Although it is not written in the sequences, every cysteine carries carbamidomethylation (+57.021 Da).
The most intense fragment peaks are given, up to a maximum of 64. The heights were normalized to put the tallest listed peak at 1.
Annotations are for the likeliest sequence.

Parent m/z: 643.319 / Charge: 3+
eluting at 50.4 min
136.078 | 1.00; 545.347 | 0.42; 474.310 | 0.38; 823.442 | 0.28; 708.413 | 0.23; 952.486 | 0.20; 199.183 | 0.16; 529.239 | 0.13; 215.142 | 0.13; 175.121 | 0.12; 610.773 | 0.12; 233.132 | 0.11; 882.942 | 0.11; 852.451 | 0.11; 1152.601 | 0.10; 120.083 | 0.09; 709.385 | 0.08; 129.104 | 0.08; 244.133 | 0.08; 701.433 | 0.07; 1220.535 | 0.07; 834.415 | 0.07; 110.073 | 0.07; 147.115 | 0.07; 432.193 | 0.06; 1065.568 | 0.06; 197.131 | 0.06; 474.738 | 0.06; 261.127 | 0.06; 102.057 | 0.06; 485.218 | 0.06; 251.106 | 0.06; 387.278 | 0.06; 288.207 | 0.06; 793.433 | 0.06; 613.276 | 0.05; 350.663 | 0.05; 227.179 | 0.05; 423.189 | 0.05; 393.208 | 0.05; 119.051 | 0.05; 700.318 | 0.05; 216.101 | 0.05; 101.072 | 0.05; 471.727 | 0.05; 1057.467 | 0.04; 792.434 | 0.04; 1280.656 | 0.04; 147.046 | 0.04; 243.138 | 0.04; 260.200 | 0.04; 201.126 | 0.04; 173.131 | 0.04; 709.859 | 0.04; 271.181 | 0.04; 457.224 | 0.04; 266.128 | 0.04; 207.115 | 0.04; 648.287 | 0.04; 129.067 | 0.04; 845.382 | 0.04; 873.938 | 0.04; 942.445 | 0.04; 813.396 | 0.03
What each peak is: 101.072 imm(Q), 102.057 imm(E), 110.073 imm(H), 136.078 imm(Y), 173.131 int. SL-28, 175.121 y1, 201.126 int. SL, 215.142 int. LE-28, 216.101 int. QS, 233.132 a2, 243.138 int. LE, 251.106 int. SY, 261.127 b2, 266.128 int. HQ, 271.181 y2-17, 288.207 y2, 387.278 y3, 423.189 b7-18^2, 432.193 b7^2, 474.310 y4, 485.218 int. PSYH, 545.347 y5, 610.773 b10^2, 648.287 b5, 700.318 int. PSYHQS, 708.413 y6, 823.442 y7, 834.415 y14^2, 873.938 y15-18^2, 882.942 y15^2, 952.486 y8, 1065.568 y9, 1152.601 y10, 1220.535 b10, 1280.656 y11
Best hit: YPSYHQSLEDYASVLR
Match confidence: 0.99
Also possible: n/a
Modified residues: none
Calculated monoisotopic mass: 1926.9112 Da
Share of listed intensity explained: 71%
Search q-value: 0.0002
Protein: Peptidoglycan hydrolase (RAK27_15350, A0AAW9KA68)
Location: 249-264

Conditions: The sample: material: bacterial cells; medium: meat simulation medium; time: exponential growth phase. Digestion enzyme: trypsin. Instrument used: Q Exactive HF-X. Fragmentation used: HCD.